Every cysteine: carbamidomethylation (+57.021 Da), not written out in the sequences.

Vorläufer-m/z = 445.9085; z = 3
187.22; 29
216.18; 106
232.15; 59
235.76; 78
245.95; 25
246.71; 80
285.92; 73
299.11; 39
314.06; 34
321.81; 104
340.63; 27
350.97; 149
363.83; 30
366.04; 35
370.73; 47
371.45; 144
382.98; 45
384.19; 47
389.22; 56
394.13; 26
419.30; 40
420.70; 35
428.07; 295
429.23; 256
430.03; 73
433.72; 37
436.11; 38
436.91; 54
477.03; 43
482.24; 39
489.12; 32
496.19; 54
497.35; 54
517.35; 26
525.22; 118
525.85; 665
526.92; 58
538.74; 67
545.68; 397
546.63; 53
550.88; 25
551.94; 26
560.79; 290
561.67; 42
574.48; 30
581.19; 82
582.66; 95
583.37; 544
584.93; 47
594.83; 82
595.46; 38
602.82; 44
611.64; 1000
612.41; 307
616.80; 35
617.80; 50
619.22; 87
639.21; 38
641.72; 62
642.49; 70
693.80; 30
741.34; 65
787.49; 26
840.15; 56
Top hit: IGDPIVVGN[+0.9840]THGR, confident, 98%
Mods: deamidation on N9
Chemical formula: C57H94N18O19
Error: +7.0 ppm
Matched intensity: 43%
Backbone bonds with an ion: 8 of 12
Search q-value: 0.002
Order taken from the database: P4-I5, G8-H11
Ion assignments: 232.15 -> y2+; 321.81 -> y6++; 741.34 -> y7+; 371.45 -> y7++; 420.70 -> y8++; 525.85 -> y10++; 583.37 -> y11++; 611.64 -> y12++; 496.19 -> b5+; 595.46 -> b6+; 581.19 -> b12++; 350.97 -> y10+++ or y3-H2O+

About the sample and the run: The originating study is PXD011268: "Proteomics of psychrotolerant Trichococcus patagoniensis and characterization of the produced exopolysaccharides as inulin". The biological source of the sample is Trichococcus patagoniensis. Recorded for this sample: strain: DSM 18806T; material: cells; treatment: growth at 0 °C; extract: French press lysate, in-gel tryptic digest; fraction: gel slice a. The proteins were cleaved with trypsin. The instrument was LTQ Orbitrap, and the fragmentation method was CID. Fragment masses are of low resolution, good to about 0.5 m/z.